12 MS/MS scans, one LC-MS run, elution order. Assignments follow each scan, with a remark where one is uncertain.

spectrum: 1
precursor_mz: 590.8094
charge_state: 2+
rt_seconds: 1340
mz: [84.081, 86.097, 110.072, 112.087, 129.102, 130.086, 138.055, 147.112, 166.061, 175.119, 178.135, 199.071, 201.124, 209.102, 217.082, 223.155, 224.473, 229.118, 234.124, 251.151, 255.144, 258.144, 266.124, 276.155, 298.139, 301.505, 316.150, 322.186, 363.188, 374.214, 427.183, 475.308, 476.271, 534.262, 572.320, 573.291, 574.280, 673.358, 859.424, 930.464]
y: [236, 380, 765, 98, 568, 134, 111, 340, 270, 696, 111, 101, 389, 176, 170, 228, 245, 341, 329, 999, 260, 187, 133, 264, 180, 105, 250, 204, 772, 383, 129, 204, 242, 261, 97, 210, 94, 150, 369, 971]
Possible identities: {"LHAGEIADQAR": 0.99}
Source protein: Dihydrolipoyl dehydrogenase (lpdA, A0ABY6I409)
Residues: 58-68
Assignments:
| m/z | ion |
|---|---|
| 175.119 | y1 |
| 374.214 | y3 |
| 673.358 | y6 |
| 859.424 | y8 |
| 930.464 | y9 |
| 534.262 | y10++ |
| 251.151 | b2 |
| 322.186 | b3 |
| 223.155 | a2 |
| 209.102 | internal-HA |
| 266.124 | internal-HAG |
| 86.097 | Imm-L/I |
| 110.072 | Imm-H |
| 112.087 | Imm-R-NH3 |

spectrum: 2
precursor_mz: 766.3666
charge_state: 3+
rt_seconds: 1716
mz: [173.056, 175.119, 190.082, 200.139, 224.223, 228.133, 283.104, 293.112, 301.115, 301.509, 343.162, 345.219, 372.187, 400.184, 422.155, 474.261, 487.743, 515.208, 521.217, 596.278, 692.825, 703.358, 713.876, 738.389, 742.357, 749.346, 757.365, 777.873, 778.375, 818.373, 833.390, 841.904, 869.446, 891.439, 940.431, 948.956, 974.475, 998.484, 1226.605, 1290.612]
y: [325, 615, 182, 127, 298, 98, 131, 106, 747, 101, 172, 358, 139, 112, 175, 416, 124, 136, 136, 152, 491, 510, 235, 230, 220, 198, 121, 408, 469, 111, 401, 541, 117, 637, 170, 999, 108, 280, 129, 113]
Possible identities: {"GDQVDVQAVGHTDRDGTAPMAR at M+1": 0.99}
Assignments:
| m/z | ion |
|---|---|
| 175.119 | y1 |
| 703.358 | y7 |
| 818.373 | y8 |
| 974.475 | y9 |
| 487.743 | y9++ |
| 692.825 | y13++ |
| 742.357 | y14++ |
| 777.873 | y15++ |
| 841.904 | y16++ |
| 891.439 | y17++ |
| 948.956 | y18++ |
| 998.484 | y19++ |
| 173.056 | b2 |
| 301.115 | b3 |
| 400.184 | b4 |
| 515.208 | b5 |
| 833.390 | y16-NH3++ |
| 940.431 | y18-NH3++ |
| 283.104 | b3-H2O |
| 596.278 | b6-H2O |
| 372.187 | a4 |
| 200.139 | internal-QV-CO |
| 228.133 | internal-QV |
| 343.162 | internal-DQV |
| 778.375 | y15++ iso1 |

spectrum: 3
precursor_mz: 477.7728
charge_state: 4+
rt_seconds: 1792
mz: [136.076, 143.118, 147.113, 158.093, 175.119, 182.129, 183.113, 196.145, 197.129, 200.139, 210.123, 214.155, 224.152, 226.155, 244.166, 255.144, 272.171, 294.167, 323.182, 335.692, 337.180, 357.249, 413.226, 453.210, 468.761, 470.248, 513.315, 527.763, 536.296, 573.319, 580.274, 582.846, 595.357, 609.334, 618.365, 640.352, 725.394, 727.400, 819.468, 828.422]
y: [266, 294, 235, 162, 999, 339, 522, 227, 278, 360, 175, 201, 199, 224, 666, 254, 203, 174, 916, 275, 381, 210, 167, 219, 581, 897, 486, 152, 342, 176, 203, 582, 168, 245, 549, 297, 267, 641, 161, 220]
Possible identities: {"HRVE[Methyl]HAGLIRPDQLPR": 0.80, "HR[Methyl]VEHAGLIRPDQLPR": 0.10}
Source protein: Amidohydrolase (OGH68_30865, A0ABY6IHP6)
Residues: 357-372
Assignments under the best match:
| m/z | ion |
|---|---|
| 175.119 | y1 |
| 272.171 | y2 |
| 513.315 | y4 |
| 725.394 | y6 |
| 582.846 | y10++ |
| 618.365 | y11++ |
| 294.167 | b2 |
| 536.296 | b4 |
| 337.180 | b5++ |
| 158.093 | y1-NH3 |
| 255.144 | y2-NH3 |

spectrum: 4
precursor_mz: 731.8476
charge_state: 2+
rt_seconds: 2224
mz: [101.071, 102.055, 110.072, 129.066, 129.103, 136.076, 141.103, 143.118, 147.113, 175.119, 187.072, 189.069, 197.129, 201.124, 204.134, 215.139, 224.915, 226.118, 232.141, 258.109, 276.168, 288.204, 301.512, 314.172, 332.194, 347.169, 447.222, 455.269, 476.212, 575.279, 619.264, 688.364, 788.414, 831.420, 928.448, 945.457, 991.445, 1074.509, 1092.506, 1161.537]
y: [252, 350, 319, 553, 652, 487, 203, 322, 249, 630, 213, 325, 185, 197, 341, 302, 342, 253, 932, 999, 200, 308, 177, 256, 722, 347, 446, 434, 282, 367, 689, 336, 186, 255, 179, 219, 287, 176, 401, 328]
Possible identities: {"AGEITC[Carbamidomethyl]VLGDN[Deamidated]GAGK": 0.99}
Source protein: ATP-binding cassette domain-containing protein (OGH68_30690, A0ABY6IEG1)
Residues: 29-43
Assignments:
| m/z | ion |
|---|---|
| 147.113 | y1 |
| 204.134 | y2 |
| 332.194 | y4 |
| 447.222 | y5 |
| 619.264 | y7 |
| 831.420 | y9 |
| 991.445 | y10 |
| 1092.506 | y11 |
| 129.066 | b2 |
| 258.109 | b3 |
| 129.103 | y1-H2O |
| 101.071 | a2 |
| 102.055 | Imm-E |

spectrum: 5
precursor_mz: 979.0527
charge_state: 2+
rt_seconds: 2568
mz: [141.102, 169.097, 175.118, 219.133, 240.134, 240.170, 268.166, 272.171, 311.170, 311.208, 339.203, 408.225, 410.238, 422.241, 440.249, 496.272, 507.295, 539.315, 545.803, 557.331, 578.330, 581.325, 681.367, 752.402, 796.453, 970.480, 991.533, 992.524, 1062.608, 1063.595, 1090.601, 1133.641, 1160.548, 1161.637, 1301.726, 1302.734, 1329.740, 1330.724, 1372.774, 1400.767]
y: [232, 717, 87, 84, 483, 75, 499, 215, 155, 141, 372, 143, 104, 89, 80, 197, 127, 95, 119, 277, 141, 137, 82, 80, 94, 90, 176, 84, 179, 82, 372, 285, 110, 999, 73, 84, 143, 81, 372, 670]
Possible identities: {"AVQRPEAPAAVAPAAPAVATV": 0.90}
Assignments:
| m/z | ion |
|---|---|
| 219.133 | y2 |
| 557.331 | y6 |
| 796.453 | y9 |
| 681.367 | b6 |
| 752.402 | b7 |
| 991.533 | b10 |
| 496.272 | b10++ |
| 1090.601 | b11 |
| 545.803 | b11++ |
| 1161.637 | b12 |
| 581.325 | b12++ |
| 1329.740 | b14 |
| 1400.767 | b15 |
| 539.315 | y6-H2O |
| 1062.608 | a11 |
| 1133.641 | a12 |
| 1301.726 | a14 |
| 1372.774 | a15 |
| 141.102 | internal-AP-CO |
| 169.097 | internal-AP |
| 240.134 | internal-APA |
| 268.166 | internal-VAP |
| 311.170 | internal-APAA |
| 339.203 | internal-PAAV |
| 408.225 | internal-PAAPA |
| 410.238 | internal-PAAVA |
| 440.249 | internal-PAVAT |
| 507.295 | internal-PAAVAP |
| 1302.734 | a14 iso1 |

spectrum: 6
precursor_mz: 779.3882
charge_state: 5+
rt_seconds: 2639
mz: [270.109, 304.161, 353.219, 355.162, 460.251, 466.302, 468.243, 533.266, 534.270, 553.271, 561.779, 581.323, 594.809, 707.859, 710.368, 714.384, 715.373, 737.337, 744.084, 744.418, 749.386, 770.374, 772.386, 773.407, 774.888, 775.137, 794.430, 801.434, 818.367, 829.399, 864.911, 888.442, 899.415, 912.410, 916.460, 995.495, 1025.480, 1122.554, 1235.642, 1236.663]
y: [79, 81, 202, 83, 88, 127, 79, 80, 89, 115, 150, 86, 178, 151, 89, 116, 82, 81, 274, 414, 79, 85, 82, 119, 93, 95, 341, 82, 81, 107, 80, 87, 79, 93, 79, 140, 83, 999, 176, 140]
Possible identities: {"KKPPEAHQGGTGPEQDATASAEDPAALLPHDAIEGVER at M+3": 0.90}
Assignments:
| m/z | ion |
|---|---|
| 304.161 | y2 |
| 460.251 | y4 |
| 773.407 | y7 |
| 888.442 | y8 |
| 1122.554 | y10 |
| 561.779 | y10++ |
| 1235.642 | y11 |
| 794.430 | y15++ |
| 916.460 | y17++ |
| 995.495 | y19++ |
| 594.809 | b12++ |
| 707.859 | b14++ |
| 829.399 | b16++ |
| 553.271 | b16+++ |
| 864.911 | b17++ |
| 353.219 | internal-PAAL |
| 355.162 | internal-PEQ |
| 466.302 | internal-PAALL |
| 534.270 | internal-PHDAI |

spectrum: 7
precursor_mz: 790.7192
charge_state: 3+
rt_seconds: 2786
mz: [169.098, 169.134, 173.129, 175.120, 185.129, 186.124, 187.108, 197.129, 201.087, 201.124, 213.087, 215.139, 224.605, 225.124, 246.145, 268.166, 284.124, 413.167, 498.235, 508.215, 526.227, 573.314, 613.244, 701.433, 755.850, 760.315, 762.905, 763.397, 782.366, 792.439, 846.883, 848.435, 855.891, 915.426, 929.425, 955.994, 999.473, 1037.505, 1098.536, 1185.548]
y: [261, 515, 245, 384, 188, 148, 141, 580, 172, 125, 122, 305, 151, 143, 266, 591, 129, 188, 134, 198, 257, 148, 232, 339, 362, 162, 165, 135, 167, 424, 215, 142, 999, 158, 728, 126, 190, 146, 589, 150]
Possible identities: {"EATSHPAPAHVPDAEAEFPVAIN": 0.90}
Assignments:
| m/z | ion |
|---|---|
| 246.145 | y2 |
| 201.087 | b2 |
| 526.227 | b5 |
| 999.473 | b10 |
| 1098.536 | b11 |
| 755.850 | b15++ |
| 855.891 | b17++ |
| 929.425 | b18++ |
| 284.124 | b3-H2O |
| 508.215 | b5-H2O |
| 782.366 | b16-H2O++ |
| 846.883 | b17-H2O++ |
| 268.166 | internal-PVA |
| 413.167 | internal-PDAE |
| 573.314 | internal-PAPAHV |
| 613.244 | internal-PDAEAE |

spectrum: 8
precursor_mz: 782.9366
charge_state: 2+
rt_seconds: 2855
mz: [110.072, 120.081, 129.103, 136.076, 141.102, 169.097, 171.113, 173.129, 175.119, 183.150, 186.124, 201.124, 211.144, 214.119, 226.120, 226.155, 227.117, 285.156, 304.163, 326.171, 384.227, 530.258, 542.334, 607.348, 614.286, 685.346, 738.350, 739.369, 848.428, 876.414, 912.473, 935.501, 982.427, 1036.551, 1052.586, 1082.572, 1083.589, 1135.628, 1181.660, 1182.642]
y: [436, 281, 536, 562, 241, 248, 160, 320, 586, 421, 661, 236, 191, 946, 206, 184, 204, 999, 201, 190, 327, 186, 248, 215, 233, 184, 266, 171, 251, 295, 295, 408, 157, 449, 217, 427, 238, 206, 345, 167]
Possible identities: {"NVAVVGLGGLGH[Carbamidomethyl]MGVK": 0.25, "NVAVVGLGGLGHM[Carbamidomethyl]GVK": 0.15}
Assignments under the best match:
| m/z | ion |
|---|---|
| 685.346 | y6 |
| 912.473 | y9 |
| 1082.572 | y11 |
| 214.119 | b2 |
| 285.156 | b3 |
| 384.227 | b4 |
| 129.103 | y1-H2O |
| 186.124 | a2 |
| 110.072 | Imm-H |

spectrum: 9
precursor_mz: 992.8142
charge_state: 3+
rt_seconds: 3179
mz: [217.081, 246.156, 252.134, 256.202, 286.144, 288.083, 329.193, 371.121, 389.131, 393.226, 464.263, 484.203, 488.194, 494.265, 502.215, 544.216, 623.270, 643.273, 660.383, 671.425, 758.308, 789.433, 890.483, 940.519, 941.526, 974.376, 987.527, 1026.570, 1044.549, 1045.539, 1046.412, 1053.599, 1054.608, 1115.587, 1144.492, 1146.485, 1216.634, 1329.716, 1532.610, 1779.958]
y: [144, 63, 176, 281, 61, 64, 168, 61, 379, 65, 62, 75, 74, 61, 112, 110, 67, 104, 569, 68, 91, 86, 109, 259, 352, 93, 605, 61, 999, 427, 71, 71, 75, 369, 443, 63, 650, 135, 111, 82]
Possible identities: {"GGEHYVDTDAVTDGDLITAGPTEPVAFAR at M+2": 0.99}
Assignments:
| m/z | ion |
|---|---|
| 246.156 | y2 |
| 393.226 | y3 |
| 464.263 | y4 |
| 660.383 | y6 |
| 789.433 | y7 |
| 890.483 | y8 |
| 987.527 | y9 |
| 494.265 | y9++ |
| 1044.549 | y10 |
| 1115.587 | y11 |
| 1216.634 | y12 |
| 1329.716 | y13 |
| 544.216 | b5 |
| 758.308 | b7 |
| 974.376 | b9 |
| 1144.492 | b11 |
| 623.270 | b12++ |
| 1532.610 | b15 |
| 217.081 | internal-DT |
| 288.083 | internal-DGD |
| 389.131 | internal-TDGD |

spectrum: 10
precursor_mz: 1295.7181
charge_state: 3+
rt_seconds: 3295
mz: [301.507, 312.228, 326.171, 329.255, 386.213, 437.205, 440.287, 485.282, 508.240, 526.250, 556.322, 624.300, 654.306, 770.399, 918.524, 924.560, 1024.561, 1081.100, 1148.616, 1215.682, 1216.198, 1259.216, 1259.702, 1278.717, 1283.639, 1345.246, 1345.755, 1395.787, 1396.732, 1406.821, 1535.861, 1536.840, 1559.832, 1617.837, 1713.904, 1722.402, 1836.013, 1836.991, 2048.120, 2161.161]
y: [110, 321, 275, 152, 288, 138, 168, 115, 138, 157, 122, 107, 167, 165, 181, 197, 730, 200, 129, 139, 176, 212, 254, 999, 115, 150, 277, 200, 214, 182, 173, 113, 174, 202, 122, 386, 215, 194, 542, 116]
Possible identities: {"IVVQPLDAEQTTASGLVIPDTAKEKPQEGVVLAVGPGR at M+2": 0.90}
Source protein: Co-chaperonin GroES (groES, A0ABY6IA13)
Residues: 17-54
Assignments:
| m/z | ion |
|---|---|
| 386.213 | y4 |
| 485.282 | y5 |
| 556.322 | y6 |
| 924.560 | y10 |
| 1278.717 | y13 |
| 1406.821 | y14 |
| 1535.861 | y15 |
| 918.524 | y18++ |
| 1024.561 | y20++ |
| 2161.161 | y21 |
| 1081.100 | y21++ |
| 1215.682 | y24++ |
| 1259.216 | y25++ |
| 1345.246 | y27++ |
| 1395.787 | y28++ |
| 1559.832 | y31++ |
| 1722.402 | y34++ |
| 312.228 | b3 |
| 440.287 | b4 |
| 1836.013 | b18 |
| 2048.120 | b20 |
| 1713.904 | y34-NH3++ |
| 326.171 | internal-PLD |
| 526.250 | internal-PLDAE |
| 654.306 | internal-PLDAEQ |
| 1345.755 | y27++ iso1 |

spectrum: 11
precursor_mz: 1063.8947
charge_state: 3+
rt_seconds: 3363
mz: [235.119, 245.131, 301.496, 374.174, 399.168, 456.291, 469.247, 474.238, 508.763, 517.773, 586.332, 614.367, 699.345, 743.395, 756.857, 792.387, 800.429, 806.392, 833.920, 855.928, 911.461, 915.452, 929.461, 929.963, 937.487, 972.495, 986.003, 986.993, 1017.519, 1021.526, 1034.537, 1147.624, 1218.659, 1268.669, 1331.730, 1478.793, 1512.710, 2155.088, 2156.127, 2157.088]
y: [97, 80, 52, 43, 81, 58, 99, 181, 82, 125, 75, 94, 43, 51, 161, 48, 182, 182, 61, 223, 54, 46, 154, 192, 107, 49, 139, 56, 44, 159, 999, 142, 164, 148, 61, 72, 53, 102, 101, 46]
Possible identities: {"MLESTSADVLRGHDVVFLALPHGESAPLAR at M+1": 0.99}
Assignments:
| m/z | ion |
|---|---|
| 456.291 | y4 |
| 614.367 | y6 |
| 743.395 | y7 |
| 800.429 | y8 |
| 937.487 | y9 |
| 469.247 | y9++ |
| 1034.537 | y10 |
| 517.773 | y10++ |
| 1147.624 | y11 |
| 1218.659 | y12 |
| 1331.730 | y13 |
| 1478.793 | y14 |
| 245.131 | b2 |
| 374.174 | b3 |
| 699.345 | b13++ |
| 1512.710 | b14 |
| 756.857 | b14++ |
| 806.392 | b15++ |
| 855.928 | b16++ |
| 929.461 | b17++ |
| 986.003 | b18++ |
| 1021.526 | b19++ |
| 1017.519 | y10-NH3 |
| 508.763 | y10-H2O++ |
| 235.119 | internal-PH |
| 929.963 | b17++ iso1 |

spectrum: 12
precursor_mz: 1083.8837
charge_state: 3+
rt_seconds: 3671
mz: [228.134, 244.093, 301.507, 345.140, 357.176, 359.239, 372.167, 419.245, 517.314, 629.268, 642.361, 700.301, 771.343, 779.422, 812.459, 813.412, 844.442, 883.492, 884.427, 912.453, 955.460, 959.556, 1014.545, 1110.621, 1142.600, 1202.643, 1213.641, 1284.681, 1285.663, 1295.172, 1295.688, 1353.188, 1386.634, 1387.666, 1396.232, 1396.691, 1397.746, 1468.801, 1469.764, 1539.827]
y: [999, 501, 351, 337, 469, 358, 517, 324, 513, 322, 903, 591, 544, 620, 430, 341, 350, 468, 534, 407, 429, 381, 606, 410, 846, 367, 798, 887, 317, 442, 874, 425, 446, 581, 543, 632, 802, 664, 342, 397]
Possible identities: {"INETSDGGASYLQ[Deamidated]LLEPTREDSAVGKWLAK": 0.25, "INETSDGGASYLQLLEPTREDSAVGKWLAK at M+1": 0.15}
Assignments under the best match:
| m/z | ion |
|---|---|
| 517.314 | y4 |
| 959.556 | y9 |
| 779.422 | y14++ |
| 1295.688 | y24++ |
| 1353.188 | y25++ |
| 1396.691 | y26++ |
| 228.134 | b2 |
| 357.176 | b3 |
| 1539.827 | y14-H2O |
| 345.140 | internal-NET |

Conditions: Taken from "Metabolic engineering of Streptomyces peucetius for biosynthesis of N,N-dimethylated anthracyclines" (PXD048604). The analysed material came from Streptomyces peucetius subsp. caesius. The digesting enzyme was trypsin. Precursors were fragmented using HCD; instrument: Q Exactive HF.